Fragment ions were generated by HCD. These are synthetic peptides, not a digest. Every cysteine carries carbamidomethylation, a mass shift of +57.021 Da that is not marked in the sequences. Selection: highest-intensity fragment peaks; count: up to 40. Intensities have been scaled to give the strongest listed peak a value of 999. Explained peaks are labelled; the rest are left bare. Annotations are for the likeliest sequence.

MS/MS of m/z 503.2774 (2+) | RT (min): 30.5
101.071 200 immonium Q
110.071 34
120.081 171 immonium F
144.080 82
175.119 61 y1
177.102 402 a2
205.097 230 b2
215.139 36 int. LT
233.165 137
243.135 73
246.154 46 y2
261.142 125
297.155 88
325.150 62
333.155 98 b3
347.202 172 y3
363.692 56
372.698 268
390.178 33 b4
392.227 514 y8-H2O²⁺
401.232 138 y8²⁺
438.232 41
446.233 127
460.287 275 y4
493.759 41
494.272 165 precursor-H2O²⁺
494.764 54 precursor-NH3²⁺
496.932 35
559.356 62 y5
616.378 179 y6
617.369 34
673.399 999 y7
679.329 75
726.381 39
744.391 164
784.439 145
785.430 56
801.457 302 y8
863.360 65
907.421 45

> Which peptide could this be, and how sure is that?
- GFQGGVLTAR - 99%

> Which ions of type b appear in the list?
b2, b3 and b4.

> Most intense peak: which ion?
The annotation at m/z 673.399 is y7, which stands for the last 7 residues (GGVLTAR), charge 1+.

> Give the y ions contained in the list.
y1, y2, y3, y4, y5, y6, y7 and y8.